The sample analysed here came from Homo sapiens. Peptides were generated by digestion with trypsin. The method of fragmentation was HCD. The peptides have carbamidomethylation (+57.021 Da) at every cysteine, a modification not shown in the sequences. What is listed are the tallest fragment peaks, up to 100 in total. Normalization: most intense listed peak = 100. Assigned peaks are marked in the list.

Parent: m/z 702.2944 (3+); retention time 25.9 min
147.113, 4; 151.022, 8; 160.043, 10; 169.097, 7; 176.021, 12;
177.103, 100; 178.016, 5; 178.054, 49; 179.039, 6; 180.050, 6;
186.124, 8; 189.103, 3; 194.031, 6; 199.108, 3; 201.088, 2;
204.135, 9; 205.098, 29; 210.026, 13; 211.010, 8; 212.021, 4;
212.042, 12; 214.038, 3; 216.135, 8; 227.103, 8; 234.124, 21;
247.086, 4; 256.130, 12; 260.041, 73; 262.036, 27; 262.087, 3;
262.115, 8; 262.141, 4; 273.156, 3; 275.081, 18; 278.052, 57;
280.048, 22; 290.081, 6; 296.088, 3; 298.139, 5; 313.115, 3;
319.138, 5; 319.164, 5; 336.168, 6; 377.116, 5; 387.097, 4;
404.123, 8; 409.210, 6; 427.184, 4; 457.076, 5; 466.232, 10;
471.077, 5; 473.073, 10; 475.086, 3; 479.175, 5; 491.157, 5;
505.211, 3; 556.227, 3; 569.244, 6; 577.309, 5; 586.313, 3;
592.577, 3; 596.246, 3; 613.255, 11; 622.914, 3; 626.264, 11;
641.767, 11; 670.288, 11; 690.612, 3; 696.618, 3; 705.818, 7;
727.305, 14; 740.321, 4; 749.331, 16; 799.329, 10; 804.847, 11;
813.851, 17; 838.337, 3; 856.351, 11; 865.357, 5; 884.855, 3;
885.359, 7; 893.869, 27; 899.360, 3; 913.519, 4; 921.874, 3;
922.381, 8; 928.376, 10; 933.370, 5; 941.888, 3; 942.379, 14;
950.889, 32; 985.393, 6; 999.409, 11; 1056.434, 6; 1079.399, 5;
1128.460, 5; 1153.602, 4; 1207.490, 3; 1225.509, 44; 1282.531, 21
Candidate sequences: unidentified